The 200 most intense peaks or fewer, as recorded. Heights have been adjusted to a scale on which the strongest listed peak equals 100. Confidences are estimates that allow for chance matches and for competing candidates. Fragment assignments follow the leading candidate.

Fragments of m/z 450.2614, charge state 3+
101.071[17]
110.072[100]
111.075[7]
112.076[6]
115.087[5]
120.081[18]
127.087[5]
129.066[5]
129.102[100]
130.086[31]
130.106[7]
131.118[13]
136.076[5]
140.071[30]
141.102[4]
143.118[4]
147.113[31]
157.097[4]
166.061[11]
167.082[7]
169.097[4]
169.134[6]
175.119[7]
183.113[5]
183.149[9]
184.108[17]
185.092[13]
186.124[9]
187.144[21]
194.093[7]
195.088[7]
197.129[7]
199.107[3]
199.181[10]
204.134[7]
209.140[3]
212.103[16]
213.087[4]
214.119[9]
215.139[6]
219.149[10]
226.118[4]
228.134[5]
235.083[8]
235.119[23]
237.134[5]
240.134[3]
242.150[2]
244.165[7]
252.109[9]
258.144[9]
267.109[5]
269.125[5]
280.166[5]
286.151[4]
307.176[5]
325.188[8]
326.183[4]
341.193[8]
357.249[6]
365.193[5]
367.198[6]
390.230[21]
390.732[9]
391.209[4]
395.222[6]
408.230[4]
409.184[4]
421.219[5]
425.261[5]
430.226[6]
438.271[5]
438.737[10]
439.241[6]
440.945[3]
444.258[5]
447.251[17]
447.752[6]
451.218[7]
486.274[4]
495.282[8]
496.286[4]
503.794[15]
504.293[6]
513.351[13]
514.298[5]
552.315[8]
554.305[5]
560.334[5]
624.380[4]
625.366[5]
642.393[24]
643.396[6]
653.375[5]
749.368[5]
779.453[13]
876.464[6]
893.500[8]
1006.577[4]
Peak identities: y1 +K 147.11 | y3 +PI 357.25 | y4 +R 513.35 | y5 +E 642.39 | y6 +H 779.45 | y6(2+) 390.23 | y7 +N 893.50 | y7(2+) 447.25 | y8 +L 1006.58 | y8(2+) 503.79 | y9(2+) +L 560.33 | y1-H2O 129.10 | y1-NH3 130.09 | y5-H2O 624.38 | y5-NH3 625.37 | y7-NH3 876.46 | y7-NH3(2+) 438.74 | y8-NH3(2+) 495.28 | b2-H2O 212.10 | b2-NH3 213.09 | b3-H2O 325.19 | b4-H2O 438.27 | b5-H2O 552.32 | a1 101.07 | p-H2O(3+) 444.26 | internal-TL-CO 187.14 | internal-TL-H2O 197.13 | internal-TL 215.14 | internal-LN 228.13 | internal-NH 252.11 | internal-HE 267.11 | internal-ER 286.15 | internal-LNH 365.19 | internal-ERPI 496.29 | imm H 110.07 | imm H 13C 111.08 | y1-H2O 13C 130.11 | y6(2+) 13C 390.73 | y7-NH3(2+) 13C 439.24 | y7(2+) 13C 447.75 | y8(2+) 13C 504.29 | y5 13C 643.40
Plausible peptides: {"QTLLNHERPIK": "almost certain, 99%"}
Modified residues: none | Chemical formula: C59H101N19O17 | Calculated mass: 1347.7623 Da | Bonds covered: 8 of 10 | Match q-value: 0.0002 | Protein: Fibrinogen beta chain (Fgb, P14480) | Location: 102-112 | Protein's organism: Rattus norvegicus | Neutral mass: 1347.762 Da | Order not fixed by the main ion series: Q1-T2, P9-I10

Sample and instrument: Sample organism: Rattus norvegicus. The sample: method: nanoLC-MS/MS, data-dependent acquisition, label-free. The protease used was trypsin.